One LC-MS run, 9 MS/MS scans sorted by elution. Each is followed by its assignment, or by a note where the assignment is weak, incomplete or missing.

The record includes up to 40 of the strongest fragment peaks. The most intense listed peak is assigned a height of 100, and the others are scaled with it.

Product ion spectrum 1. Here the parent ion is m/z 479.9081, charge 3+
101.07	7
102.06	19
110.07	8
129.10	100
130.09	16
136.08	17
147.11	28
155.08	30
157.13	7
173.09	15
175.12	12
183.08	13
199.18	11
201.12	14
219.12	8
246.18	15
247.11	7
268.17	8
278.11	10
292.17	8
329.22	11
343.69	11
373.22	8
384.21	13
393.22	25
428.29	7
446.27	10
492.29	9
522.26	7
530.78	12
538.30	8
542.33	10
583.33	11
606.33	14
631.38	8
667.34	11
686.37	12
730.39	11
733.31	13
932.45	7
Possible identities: {"EAIKNEM[Oxidation]NVM[Oxidation]VK": "probable, 90%"}
Modifications: oxidation on M7 and oxidation on M10 | Elemental formula: C59H104N16O21S2 | Monoisotopic mass: 1436.7003 Da | Bonds covered: 5 of 11 | Residues the ladder does not order: E1-M7
Ion assignments: 147.11 is y1 +K, 246.18 is y2 +V, 393.22 is y3 +M[Oxidation], 492.29 is y4 +V, 606.33 is y5 +N, 129.10 is y1-H2O, 130.09 is y1-NH3, 329.22 is y3-CH4SO, 428.29 is y4-CH4SO, 542.33 is y5-CH4SO, 932.45 is y8-CH4SO, 183.08 is b2-H2O, 538.30 is b5-H2O, 667.34 is b6-H2O, 102.06 is a1, 173.09 is a2

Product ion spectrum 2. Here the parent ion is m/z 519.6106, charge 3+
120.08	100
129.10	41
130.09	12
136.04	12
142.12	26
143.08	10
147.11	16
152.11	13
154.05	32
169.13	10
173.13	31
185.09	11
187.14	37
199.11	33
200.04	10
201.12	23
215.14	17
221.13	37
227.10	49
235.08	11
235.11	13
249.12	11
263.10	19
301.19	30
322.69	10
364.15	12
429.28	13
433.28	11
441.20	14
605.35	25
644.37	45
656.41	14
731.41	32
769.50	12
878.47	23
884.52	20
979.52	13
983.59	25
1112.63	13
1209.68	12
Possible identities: {"ISM[Oxidation]PEVDLNLKGPK": "confident, 99%"}
Modifications: oxidation on M3 | Elemental formula: C68H117N17O22S | Monoisotopic mass: 1555.8280 Da | Bonds covered: 10 of 13 | Residues the ladder does not order: I1-S2, N9-L10, G12-P13
Ion assignments: 147.11 is y1 +K, 301.19 is y3 +GP, 429.28 is y4 +K, 656.41 is y6 +NL, 769.50 is y7 +L, 884.52 is y8 +D, 983.59 is y9 +V, 1112.63 is y10 +E, 1209.68 is y11 +P, 605.35 is y11++, 201.12 is b2 +IS, 129.10 is y1-H2O, 130.09 is y1-NH3, 173.13 is a2, 441.20 is internal-PEVD

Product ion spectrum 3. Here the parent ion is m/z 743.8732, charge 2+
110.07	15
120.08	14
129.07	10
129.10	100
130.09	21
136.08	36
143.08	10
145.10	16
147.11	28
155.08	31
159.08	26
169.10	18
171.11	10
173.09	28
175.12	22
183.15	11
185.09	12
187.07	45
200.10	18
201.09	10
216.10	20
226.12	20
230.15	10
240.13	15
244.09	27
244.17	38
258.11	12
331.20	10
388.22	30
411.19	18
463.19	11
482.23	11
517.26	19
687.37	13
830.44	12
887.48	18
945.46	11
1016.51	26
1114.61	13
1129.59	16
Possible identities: {"DAGEGGLSLAVEGPSK": "confident, 99%"}
Modifications: none | Elemental formula: C62H103N17O25 | Monoisotopic mass: 1485.7311 Da | Bonds covered: 9 of 15 | Residues the ladder does not order: D1-A2, G5-L7, S8-L9, A10-V11, P14-S15
Ion assignments: 147.11 is y1 +K, 331.20 is y3 +PS, 388.22 is y4 +G, 517.26 is y5 +E, 687.37 is y7 +AV, 887.48 is y9 +SL, 1114.61 is y12 +GGL, 187.07 is b2 +DA, 244.09 is b3 +G, 129.10 is y1-H2O, 130.09 is y1-NH3, 159.08 is a2, 216.10 is a3, 258.11 is internal-AGE

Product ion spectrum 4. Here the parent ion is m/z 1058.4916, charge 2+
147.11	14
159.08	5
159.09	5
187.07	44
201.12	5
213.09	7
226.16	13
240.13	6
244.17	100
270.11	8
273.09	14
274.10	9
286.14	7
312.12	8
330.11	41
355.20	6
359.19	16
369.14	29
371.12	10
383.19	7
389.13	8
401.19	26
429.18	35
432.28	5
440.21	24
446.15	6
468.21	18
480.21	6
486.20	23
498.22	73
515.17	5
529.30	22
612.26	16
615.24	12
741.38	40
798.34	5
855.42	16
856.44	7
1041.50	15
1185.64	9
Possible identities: {"C[Carbamidomethyl]IGVGESDGSIWNPDGIDPK": "probable, 90%"}
Modifications: carbamidomethylation on C1 | Elemental formula: C90H138N24O33S | Monoisotopic mass: 2114.9579 Da | Bonds covered: 7 of 19 | Residues the ladder does not order: C1-I11, P14-D15, G16-I17
Ion assignments: 147.11 is y1 +K, 244.17 is y2 +P, 359.19 is y3 +D, 529.30 is y5 +GI, 741.38 is y7 +PD, 855.42 is y8 +N, 1041.50 is y9 +W, 226.16 is y2-H2O, 270.11 is internal-PDG, 274.10 is internal-GES, 286.14 is internal-VGE, 383.19 is internal-PDGI, 389.13 is internal-GESD, 498.22 is internal-PDGID, 159.09 is imm(W)

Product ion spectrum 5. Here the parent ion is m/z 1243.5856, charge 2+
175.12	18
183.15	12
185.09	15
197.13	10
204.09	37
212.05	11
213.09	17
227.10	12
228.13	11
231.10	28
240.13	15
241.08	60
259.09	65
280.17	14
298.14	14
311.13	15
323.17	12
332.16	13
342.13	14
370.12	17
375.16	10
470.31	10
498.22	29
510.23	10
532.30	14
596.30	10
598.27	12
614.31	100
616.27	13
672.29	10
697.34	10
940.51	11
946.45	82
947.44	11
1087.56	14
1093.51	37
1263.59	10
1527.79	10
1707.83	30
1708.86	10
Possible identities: {"GIGM[Oxidation]GM[Oxidation]TVPISFAVFPSDDGSLQK": "probable, 90%"}
Modifications: oxidation on M4 and oxidation on M6 | Elemental formula: C109H172N26O36S2 | Monoisotopic mass: 2485.1869 Da | Bonds covered: 7 of 23 | Residues the ladder does not order: G1-G3, G5-V8, P9-F12, A13-V14, P16-D19, G20-K24
Ion assignments: 532.30 is y5, 946.45 is y9, 1093.51 is y10 +F, 1263.59 is y12 +AV, 1707.83 is y16, 228.13 is b3 +GIG, 375.16 is b4 +M[Oxidation], 697.34 is y13-NH3++, 616.27 is b7-CH4SO, 332.16 is internal-FPS

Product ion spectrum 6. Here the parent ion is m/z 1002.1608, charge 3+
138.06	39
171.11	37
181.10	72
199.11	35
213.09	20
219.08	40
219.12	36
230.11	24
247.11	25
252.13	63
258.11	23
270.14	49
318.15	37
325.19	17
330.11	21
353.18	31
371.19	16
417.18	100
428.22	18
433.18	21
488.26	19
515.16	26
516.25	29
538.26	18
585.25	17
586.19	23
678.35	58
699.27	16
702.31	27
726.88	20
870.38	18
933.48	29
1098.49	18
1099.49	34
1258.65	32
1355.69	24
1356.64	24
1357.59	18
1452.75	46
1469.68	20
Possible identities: {"ELQNAPDSIPDSGVEPPPLDTAWVEATR": "possible, 60%"}
Ion assignments: 933.48 is y8, 1258.65 is y11 +PLD, 1355.69 is y12 +P, 678.35 is y12++, 1452.75 is y13 +P, 726.88 is y13++, 371.19 is b3 +ELQ, 230.11 is y4-NH3++, 516.25 is y9-NH3++, 353.18 is b3-H2O, 538.26 is b5-H2O, 585.25 is internal-PDSGVE

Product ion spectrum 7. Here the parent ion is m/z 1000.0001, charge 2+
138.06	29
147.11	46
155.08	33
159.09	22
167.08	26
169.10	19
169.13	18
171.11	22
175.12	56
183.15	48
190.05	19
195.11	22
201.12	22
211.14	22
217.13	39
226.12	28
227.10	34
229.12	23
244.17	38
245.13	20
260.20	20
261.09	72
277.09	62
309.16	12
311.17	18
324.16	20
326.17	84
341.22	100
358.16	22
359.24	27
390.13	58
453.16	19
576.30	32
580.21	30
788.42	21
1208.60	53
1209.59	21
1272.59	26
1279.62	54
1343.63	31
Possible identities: {"IGLGTDVAGGYSSSM[Oxidation]LDAIR": "probable, 90%"}
Modifications: oxidation on M15 | Elemental formula: C84H139N23O31S | Monoisotopic mass: 1997.9728 Da | Bonds covered: 6 of 19 | Residues the ladder does not order: I1-G2, L3-G4, T5-V7, G9-D17, A18-I19
Ion assignments: 175.12 is y1 +R, 359.24 is y3 +AI, 1272.59 is y12, 1343.63 is y13 +A, 171.11 is b2 +IG, 341.22 is b4 +LG, 1279.62 is y13-CH4SO

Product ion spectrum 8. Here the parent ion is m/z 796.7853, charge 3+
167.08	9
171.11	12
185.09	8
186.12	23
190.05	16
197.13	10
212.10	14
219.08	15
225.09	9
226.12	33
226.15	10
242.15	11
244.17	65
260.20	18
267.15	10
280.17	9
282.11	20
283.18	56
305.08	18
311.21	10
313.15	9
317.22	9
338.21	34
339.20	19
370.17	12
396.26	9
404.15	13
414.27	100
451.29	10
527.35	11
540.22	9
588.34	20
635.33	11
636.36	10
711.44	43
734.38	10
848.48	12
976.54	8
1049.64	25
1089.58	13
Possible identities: {"QILLGPNTGLSGGMPGALPSLPGKL": "probable, 90%"}
Modifications: none | Elemental formula: C107H182N28O31S | Monoisotopic mass: 2387.3247 Da | Bonds covered: 7 of 24 | Residues the ladder does not order: Q1-I2, L3-M14, P15-L18, P19-S20, K24-L25
Ion assignments: 260.20 is y2 +KL, 317.22 is y3 +G, 414.27 is y4 +P, 527.35 is y5 +L, 711.44 is y7 +PS, 1049.64 is y11, 242.15 is b2 +QI, 396.26 is y4-H2O, 338.21 is b3-NH3, 451.29 is b4-NH3, 226.12 is internal-PGA, 283.18 is internal-PGK, 313.15 is internal-PNT, 339.20 is internal-PGAL, 370.17 is internal-GPNT

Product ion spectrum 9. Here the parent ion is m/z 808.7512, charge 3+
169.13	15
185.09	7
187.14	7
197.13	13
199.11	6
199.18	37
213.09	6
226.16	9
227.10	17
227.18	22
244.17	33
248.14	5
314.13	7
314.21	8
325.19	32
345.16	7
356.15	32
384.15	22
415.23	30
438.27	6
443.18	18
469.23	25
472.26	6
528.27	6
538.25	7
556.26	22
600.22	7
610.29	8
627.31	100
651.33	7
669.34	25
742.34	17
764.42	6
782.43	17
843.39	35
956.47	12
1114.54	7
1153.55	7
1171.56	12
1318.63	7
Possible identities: {"LISPEELPVQFGGTLTDPDGNPK": "confident, 99%"}
Modifications: none | Elemental formula: C108H170N26O37 | Monoisotopic mass: 2423.2220 Da | Bonds covered: 13 of 22 | Residues the ladder does not order: P4-E6, P8-Q10, G13-T14, P18-D19, G20-N21, P22-K23
Ion assignments: 244.17 is y2 +PK, 415.23 is y4 +GN, 627.31 is y6 +PD, 742.34 is y7 +D, 843.39 is y8 +T, 956.47 is y9 +L, 1114.54 is y11 +GT, 1171.56 is y12 +G, 1318.63 is y13 +F, 227.18 is b2 +LI, 314.21 is b3 +S, 669.34 is b6 +PEE, 782.43 is b7 +L, 226.16 is y2-H2O, 610.29 is y6-NH3, 1153.55 is y12-H2O, 651.33 is b6-H2O, 764.42 is b7-H2O, 199.18 is a2, 169.13 is internal-PV-CO, 185.09 is internal-SP, 197.13 is internal-PV, 199.11 is internal-PE-CO, 213.09 is internal-DP, 227.10 is internal-PE, 325.19 is internal-PVQ, 356.15 is internal-PEE, 384.15 is internal-PDGN, 438.27 is internal-LPVQ, 443.18 is internal-SPEE, 469.23 is internal-PEEL, 472.26 is internal-PVQF

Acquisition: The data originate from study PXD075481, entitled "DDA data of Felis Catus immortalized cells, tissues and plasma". The origin of the sample is Felis catus. Conditions of this sample: material: brain tissue; health: healthy. enzyme=trypsin. The spectra come from Q Exactive HF, and fragmentation was by HCD.